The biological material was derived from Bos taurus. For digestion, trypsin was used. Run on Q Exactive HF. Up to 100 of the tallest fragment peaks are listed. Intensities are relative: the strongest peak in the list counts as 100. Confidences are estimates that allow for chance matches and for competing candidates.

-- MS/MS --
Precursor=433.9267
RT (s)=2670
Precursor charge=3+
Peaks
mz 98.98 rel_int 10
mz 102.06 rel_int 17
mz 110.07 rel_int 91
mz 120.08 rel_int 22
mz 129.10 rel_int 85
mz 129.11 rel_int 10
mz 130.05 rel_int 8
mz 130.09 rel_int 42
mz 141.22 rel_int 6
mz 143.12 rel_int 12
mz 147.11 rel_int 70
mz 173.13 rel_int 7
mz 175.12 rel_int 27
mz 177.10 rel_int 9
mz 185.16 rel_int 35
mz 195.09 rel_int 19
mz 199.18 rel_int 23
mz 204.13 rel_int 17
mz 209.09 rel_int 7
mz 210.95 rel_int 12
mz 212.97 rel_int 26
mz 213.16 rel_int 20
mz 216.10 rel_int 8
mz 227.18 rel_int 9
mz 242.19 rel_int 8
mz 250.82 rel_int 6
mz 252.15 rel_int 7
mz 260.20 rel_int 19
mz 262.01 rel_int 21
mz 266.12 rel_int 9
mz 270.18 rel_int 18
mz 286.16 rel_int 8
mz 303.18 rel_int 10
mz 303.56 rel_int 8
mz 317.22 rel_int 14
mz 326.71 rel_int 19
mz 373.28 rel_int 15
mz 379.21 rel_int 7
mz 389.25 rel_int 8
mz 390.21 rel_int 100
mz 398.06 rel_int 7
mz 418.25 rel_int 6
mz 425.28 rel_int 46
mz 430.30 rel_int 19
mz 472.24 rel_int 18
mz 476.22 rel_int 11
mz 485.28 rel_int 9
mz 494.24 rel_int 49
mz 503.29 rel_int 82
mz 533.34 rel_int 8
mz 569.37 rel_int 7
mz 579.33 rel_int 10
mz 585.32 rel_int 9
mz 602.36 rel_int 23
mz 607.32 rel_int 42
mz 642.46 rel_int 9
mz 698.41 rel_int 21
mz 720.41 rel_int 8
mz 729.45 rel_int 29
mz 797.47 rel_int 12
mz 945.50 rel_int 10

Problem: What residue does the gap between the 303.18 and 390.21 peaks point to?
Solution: The difference is 87.03, which corresponds to serine (S), residue mass 87.03.

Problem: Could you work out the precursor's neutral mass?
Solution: Multiplying (m/z − 1.00728) by 3 gives a neutral mass of 1298.758 Da.

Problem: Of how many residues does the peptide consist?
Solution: 11 residues long.

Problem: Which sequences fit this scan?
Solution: LLKDVEVLSQR - 0.99

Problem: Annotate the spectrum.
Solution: 175.12 -> y1 | 303.18 -> y2 | 390.21 -> y3 | 503.29 -> y4 | 252.15 -> y4++ | 602.36 -> y5 | 945.50 -> y8 | 227.18 -> b2 | 569.37 -> b5 | 698.41 -> b6 | 797.47 -> b7 | 485.28 -> y4-H2O | 199.18 -> a2 | 472.24 -> internal-KDVE | 102.06 -> imm. E | 129.11 -> imm. R
Probably mixed in: HGALDLLK/2 at m/z 433.76, with 147.11 -> y1 | 195.09 -> b2 | 260.20 -> y2 | 266.12 -> b3 | 373.28 -> y3 | 379.21 -> b4 | 494.24 -> b5 | 607.32 -> b6 | 720.41 -> b7 | 729.45 -> y7